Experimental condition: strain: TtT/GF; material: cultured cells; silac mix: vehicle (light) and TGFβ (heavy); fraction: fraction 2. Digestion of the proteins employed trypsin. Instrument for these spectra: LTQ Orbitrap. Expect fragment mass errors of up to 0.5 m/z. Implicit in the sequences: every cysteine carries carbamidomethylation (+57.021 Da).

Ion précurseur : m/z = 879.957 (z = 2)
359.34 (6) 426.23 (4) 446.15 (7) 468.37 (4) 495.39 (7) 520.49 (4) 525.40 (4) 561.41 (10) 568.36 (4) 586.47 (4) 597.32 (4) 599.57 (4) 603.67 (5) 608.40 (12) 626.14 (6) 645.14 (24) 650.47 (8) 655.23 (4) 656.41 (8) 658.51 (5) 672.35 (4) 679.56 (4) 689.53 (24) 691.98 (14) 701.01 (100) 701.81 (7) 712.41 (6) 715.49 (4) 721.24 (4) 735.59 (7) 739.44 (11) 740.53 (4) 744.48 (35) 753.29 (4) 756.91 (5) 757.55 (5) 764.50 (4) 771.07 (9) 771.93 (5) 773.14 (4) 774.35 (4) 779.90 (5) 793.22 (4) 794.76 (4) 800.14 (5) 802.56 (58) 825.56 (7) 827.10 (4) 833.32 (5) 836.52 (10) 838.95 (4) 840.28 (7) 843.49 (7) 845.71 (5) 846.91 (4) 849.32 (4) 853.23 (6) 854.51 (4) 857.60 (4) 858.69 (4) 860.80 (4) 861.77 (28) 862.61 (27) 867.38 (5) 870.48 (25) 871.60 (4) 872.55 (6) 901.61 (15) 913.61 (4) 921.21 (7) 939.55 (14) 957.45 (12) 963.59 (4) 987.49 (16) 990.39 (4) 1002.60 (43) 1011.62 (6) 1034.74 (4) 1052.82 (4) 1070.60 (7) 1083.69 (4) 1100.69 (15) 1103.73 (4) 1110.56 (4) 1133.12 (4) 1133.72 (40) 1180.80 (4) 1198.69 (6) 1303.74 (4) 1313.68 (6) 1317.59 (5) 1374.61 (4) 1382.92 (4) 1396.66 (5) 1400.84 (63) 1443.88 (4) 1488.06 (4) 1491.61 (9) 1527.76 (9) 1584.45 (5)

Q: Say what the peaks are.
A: 359.34 [b4] | 495.39 [b6-H2O] | 561.41 [y5] | 608.40 [b7-H2O] | 689.53 [y6] | 691.98 [y13-H2O++] | 701.01 [y13++] | 739.44 [b8-H2O] | 740.53 [b8-H2O 13C] | 744.48 [y14++] | 757.55 [b8] | 771.07 [y15-H2O++] | 802.56 [y7] | 901.61 [y8] | 939.55 [b10-H2O] | 957.45 [b10] | 1002.60 [y9] | 1070.60 [b11] | 1133.72 [y10] | 1198.69 [b12] | 1303.74 [y12] | 1313.68 [b13] | 1382.92 [y13-H2O] | 1400.84 [y13] | 1527.76 [b15]

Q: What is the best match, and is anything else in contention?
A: EAASPGLMTVLQDTLGR [0.99]

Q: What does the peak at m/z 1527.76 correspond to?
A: The annotation at m/z 1527.76 is b15, which stands for the first 15 residues (EAASPGLMTVLQDTL), charge 1+.

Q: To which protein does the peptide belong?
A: Advillin (Avil, O88398), residues 213 to 229.

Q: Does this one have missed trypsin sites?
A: No site was missed.

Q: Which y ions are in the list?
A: y5, y6, y7, y8, y9, y10, y12, y13 and y14.